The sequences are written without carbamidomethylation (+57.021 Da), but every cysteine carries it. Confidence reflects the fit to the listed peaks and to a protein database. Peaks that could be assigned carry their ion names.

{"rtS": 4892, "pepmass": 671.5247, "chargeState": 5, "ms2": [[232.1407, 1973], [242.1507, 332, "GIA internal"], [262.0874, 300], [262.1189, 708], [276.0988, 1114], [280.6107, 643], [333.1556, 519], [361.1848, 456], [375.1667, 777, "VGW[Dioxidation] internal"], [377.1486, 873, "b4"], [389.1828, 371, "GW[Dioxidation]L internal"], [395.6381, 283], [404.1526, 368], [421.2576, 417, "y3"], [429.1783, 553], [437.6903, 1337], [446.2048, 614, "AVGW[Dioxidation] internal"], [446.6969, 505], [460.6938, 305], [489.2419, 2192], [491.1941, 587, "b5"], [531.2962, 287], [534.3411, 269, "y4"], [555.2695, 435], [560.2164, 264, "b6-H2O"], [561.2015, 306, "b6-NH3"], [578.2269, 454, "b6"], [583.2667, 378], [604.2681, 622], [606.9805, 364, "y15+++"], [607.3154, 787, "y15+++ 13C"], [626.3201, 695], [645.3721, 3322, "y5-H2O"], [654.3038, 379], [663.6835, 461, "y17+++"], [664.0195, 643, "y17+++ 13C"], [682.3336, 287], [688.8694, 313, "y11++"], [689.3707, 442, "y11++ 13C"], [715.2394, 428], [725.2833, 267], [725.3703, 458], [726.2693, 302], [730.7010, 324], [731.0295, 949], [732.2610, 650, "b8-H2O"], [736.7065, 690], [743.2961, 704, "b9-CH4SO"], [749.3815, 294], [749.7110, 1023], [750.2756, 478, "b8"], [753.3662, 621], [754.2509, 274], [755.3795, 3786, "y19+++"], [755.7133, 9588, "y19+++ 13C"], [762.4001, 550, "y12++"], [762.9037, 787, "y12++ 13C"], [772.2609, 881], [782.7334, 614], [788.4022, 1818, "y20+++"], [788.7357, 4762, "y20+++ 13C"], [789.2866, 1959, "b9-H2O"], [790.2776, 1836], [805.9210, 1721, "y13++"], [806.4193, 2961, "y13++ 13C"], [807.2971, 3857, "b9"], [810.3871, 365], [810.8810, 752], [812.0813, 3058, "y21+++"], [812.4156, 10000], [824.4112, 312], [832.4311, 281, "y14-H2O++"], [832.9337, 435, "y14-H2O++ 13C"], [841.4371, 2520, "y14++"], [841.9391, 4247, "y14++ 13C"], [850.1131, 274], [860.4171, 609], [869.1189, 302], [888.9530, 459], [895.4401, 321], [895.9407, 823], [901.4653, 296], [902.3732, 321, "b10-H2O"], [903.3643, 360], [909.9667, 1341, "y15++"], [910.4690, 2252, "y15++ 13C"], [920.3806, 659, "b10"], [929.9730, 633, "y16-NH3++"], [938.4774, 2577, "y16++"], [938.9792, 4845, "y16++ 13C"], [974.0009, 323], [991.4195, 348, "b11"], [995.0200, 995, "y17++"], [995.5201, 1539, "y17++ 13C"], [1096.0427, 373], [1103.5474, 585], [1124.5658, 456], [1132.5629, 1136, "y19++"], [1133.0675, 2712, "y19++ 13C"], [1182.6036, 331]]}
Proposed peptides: {"TGAM[Oxidation]NSGDGIAVGW[Dioxidation]LGHASFKDQEGRELFVR": "highly likely, 85%"}
Formula: C144H221N43O48S
Precursor mass error: -0.7 ppm
Explained intensity: 65%
Backbone bonds with an ion: 17 of 30
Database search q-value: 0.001
Protein: Photosystem II CP47 reaction center protein (psbB, P37255)
Protein positions: 327-357
Precursor neutral mass: 3352.587 Da

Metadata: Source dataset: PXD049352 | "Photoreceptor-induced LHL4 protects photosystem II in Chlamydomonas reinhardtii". The sample material stems from Chlamydomonas reinhardtii. Proteins were cut into peptides with trypsin. The spectra were recorded on Orbitrap Exploris 480.